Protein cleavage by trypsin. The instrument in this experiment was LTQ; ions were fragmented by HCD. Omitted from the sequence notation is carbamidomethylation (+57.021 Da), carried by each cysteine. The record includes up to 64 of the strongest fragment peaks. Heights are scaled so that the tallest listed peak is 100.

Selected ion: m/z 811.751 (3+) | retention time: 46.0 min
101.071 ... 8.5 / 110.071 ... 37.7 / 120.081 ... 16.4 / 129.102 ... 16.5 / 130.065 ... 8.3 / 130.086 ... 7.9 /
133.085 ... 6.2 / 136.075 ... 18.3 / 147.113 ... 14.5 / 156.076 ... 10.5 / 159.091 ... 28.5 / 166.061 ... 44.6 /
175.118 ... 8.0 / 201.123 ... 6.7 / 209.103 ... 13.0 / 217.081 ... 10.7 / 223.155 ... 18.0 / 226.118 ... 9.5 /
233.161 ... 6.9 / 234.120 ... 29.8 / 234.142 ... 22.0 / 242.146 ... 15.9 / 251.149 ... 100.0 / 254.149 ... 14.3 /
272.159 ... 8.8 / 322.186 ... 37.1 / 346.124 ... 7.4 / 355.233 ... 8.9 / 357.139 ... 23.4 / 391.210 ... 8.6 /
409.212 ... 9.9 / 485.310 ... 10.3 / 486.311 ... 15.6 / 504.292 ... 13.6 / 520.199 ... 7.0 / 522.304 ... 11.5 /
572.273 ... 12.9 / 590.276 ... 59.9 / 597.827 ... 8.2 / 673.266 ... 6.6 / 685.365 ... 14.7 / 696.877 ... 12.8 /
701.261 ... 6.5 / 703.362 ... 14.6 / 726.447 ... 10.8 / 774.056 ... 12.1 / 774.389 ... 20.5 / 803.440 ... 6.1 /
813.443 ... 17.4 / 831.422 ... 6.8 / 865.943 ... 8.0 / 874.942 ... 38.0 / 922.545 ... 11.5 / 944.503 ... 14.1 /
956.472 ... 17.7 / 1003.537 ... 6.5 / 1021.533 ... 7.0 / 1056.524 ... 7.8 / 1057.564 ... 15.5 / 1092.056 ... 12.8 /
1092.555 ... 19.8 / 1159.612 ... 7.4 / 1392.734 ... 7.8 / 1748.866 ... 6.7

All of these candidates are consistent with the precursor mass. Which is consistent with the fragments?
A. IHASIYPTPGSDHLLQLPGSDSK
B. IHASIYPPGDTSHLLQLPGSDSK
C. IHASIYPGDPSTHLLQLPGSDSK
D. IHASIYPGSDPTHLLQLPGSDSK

Candidate D.

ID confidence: 0.99
Fragment matches: 101.07 [Imm-Q]; 110.07 [Imm-H]; 129.10 [y_1-H2O]; 130.09 [y_1-NH3]; 136.08 [Imm-Y]; 147.11 [y_1]; 201.12 [internal SI]; 209.10 [internal HA]; 223.16 [a_2]; 234.14 [y_2]; 251.15 [b_2]; 254.15 [internal ASI-H2O]; 272.16 [internal ASI]; 322.19 [b_3]; 355.23 [internal LLQ]; 357.14 [internal PGSD]; 391.21 [b_4-H2O]; 409.21 [b_4]; 504.29 [b_5-H2O]; 522.30 [b_5]; 572.27 [y_6-H2O]; 590.28 [y_6]; 597.83 [y_11++]; 685.37 [b_6]; 696.88 [y_13++]; 703.36 [y_7]; 774.06 [y_22+++]; 774.39 [y_22+++ iso1]; 831.42 [y_8]; 865.94 [b_16++]; 874.94 [y_17++]; 944.50 [y_9]; 956.47 [y_18++]; 1056.52 [y_20++]; 1092.06 [y_21++]; 1092.56 [y_21++ iso1]; 1392.73 [y_13]; 1748.87 [y_17]